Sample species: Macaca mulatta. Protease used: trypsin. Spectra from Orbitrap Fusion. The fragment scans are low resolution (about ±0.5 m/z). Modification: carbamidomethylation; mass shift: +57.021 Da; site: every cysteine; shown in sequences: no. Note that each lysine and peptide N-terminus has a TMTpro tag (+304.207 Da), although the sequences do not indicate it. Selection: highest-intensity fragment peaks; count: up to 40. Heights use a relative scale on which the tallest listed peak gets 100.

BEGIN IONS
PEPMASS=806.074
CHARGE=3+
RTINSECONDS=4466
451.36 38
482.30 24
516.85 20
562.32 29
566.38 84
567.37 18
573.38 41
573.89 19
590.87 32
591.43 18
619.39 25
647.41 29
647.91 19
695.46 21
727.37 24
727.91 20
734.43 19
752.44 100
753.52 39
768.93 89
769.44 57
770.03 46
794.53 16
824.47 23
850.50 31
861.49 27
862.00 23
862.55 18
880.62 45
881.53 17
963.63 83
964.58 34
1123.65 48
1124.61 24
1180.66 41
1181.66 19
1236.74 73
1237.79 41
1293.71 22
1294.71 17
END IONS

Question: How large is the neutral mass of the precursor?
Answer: (m/z − 1.00728) × 3 = 2415.200 Da.

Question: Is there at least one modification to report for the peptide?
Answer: No, none to report.

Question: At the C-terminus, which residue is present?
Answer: Lysine [K].

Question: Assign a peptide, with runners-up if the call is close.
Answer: SNLCALCIGNEQGEDK [99%]

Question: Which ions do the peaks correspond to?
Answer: y1 (451.36) | y7++ or b7++ (562.32) | y2 (566.38) | y2 isotope (567.37) | y8++ (590.87) | a3 (591.43) | y9++ or b9++ (647.41) | y3 (695.46) | y10++ (727.37) | y4-H2O (734.43) | y4 (752.44) | y4 isotope (753.52) | b11++ (768.93) | b5 (850.50) | b13++ (861.49) | y5 (880.62) | y5 isotope (881.53) | b6 (963.63) | b6 isotope (964.58) | y7 or b7 (1123.65) | y8 (1180.66) | y8 isotope (1181.66) | b8 (1236.74) | b8 isotope (1237.79) | y9 or b9 (1293.71)

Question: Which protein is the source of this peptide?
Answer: Lactotransferrin (LTF, F7BYZ5), residues 557 to 572 (not unique: other genes encoding it, 1).